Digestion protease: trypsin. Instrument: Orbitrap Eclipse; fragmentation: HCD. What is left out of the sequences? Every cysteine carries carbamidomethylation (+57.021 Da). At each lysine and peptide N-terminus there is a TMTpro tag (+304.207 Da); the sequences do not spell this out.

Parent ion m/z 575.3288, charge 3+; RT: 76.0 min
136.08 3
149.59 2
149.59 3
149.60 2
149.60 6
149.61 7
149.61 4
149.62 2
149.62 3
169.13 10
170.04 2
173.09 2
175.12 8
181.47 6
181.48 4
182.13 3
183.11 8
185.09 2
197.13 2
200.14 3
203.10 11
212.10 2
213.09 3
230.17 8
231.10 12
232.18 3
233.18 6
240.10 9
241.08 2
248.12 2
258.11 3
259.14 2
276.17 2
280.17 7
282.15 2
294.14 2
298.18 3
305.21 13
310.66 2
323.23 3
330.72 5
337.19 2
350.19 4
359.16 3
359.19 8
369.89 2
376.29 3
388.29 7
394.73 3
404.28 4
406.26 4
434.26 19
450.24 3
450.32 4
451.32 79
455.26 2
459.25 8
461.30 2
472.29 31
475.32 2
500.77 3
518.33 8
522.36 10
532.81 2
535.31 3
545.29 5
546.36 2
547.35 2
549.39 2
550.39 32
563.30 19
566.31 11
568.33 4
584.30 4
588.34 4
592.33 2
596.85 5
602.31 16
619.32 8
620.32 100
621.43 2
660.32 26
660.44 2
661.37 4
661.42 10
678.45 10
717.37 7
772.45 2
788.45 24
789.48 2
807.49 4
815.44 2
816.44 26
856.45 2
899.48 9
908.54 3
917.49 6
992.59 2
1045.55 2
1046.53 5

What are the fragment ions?
451.32 is y1 +K, 550.39 is y2 +V, 678.45 is y3 +Q, 807.49 is y4 +E, 908.54 is y5 +T, 434.26 is b1 +E, 563.30 is b2 +E, 620.32 is b3 +G, 717.37 is b4 +P, 816.44 is b5 +V, 917.49 is b6 +T, 1046.53 is b7 +E, 660.44 is y3-18, 661.42 is y3-17, 789.48 is y4-18, 545.29 is b2-18, 602.31 is b3-18, 899.48 is b6-18, 406.26 is a1, 535.31 is a2, 592.33 is a3, 788.45 is a5, 169.13 is PV-28 internal, 197.13 is PV internal, 203.10 is TE-28 internal, 213.09 is TE-18 internal, 231.10 is TE internal, 240.10 is EQ-18 internal, 258.11 is EQ internal, 280.17 is PVT-18 internal, 298.18 is PVT internal, 359.16 is TEQ internal, 305.21 is whole tag

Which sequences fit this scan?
{"EEGPVTEQVK": 0.99}

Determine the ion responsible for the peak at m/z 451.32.
It is y1 at m/z 451.32: the last residue (K), charge 1+.

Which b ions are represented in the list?
b1, b2, b3, b4, b5, b6 and b7.